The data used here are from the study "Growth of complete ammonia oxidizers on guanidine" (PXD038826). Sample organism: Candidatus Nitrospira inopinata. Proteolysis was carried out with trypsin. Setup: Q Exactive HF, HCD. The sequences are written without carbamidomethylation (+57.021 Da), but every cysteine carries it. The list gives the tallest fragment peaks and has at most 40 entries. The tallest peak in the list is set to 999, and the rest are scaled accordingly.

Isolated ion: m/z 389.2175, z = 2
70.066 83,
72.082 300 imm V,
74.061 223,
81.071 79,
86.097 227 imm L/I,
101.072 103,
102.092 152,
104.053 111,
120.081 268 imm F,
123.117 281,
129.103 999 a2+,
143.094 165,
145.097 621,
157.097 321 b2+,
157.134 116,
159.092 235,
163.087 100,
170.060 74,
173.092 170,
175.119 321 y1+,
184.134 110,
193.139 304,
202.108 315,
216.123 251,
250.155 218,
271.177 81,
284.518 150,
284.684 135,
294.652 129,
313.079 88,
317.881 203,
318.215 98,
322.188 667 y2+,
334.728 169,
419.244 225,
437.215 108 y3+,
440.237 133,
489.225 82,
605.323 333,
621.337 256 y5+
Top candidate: GVALDFR
How sure: probable, 90%
Other candidates: none found
Mods: none | Chemical formula: C35H56N10O10 | Mass error: +3.0 ppm | Share of listed intensity explained: 39% | Cleavages seen: 4 of 6 | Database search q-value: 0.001 | From protein: Uncharacterized protein (NITINOP_0233, A0A0S4KPF0) | Protein's organism: Candidatus Nitrospira | Observed mass: 776.420 Da | Order taken from the database: G1-V2, A3-L4